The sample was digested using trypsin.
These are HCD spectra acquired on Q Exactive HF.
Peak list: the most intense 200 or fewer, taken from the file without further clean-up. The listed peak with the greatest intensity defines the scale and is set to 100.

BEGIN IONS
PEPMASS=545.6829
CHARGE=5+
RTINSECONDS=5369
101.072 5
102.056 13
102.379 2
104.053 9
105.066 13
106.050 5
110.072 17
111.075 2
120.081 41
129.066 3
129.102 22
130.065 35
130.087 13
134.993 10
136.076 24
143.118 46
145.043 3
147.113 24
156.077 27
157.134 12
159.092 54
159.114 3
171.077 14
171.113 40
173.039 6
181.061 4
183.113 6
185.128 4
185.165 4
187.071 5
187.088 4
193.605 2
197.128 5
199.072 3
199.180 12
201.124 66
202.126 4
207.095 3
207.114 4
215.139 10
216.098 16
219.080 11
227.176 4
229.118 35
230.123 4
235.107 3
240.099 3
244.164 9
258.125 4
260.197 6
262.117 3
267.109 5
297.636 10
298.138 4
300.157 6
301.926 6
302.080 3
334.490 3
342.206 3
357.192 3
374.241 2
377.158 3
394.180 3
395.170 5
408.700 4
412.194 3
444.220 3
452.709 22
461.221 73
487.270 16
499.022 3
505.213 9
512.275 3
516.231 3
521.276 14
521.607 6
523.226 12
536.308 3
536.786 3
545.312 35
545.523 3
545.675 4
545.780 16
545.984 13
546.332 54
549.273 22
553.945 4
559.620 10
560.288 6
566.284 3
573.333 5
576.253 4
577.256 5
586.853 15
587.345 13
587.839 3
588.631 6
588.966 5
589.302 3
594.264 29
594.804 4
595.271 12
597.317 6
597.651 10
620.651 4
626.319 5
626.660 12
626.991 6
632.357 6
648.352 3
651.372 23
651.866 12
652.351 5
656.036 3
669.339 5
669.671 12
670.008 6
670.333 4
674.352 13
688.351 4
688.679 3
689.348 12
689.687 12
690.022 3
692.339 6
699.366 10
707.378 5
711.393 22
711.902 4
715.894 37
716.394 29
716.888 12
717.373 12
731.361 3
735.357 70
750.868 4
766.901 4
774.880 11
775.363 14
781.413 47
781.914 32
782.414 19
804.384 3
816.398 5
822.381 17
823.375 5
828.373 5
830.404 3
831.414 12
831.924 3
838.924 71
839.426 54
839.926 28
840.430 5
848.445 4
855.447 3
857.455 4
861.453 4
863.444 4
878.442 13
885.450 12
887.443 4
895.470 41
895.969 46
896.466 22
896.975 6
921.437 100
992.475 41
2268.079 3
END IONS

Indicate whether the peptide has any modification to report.
No, none to report.

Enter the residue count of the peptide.
It contains 22 residues.

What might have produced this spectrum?
EHQQALDILDMEEPINRRLFEK 99%

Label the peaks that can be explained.
y13++ (838.92), y13++ iso1 (839.43), y12++ (781.41), y14++ iso1 (895.97), imm F (120.08), y14++ (895.47), y11++ (715.89), y12++ iso1 (781.91), y11++ iso1 (716.39), b5 (594.26), y13++ iso2 (839.93), y1 (147.11), y10++ (651.37), y14++ iso2 (896.47), y1-H2O (129.10), y12++ iso2 (782.41), b7 (822.38), imm H (110.07), y9++ (586.85), y12+++ (521.28), a1 (102.06), y1-NH3 (130.09), b5 iso1 (595.27), b4 (523.23), b5++ (297.64), y13+++ (559.62), y14+++ iso1 (597.65), imm M (104.05), b4-H2O (505.21), y12+++ iso1 (521.61), y14+++ (597.32), int. ALD (300.16), y14++ iso3 (896.98), y13++ iso3 (840.43), b3 (395.17), imm Q (101.07), b2 (267.11), y11-NH3++ (707.38), b5++ iso1 (298.14), b5-H2O (576.25), y4 (536.31), b4++ (262.12), int. LDI (342.21), b3-H2O (377.16), imm H iso1 (111.08)

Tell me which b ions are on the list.
b2, b3, b4, b5 and b7.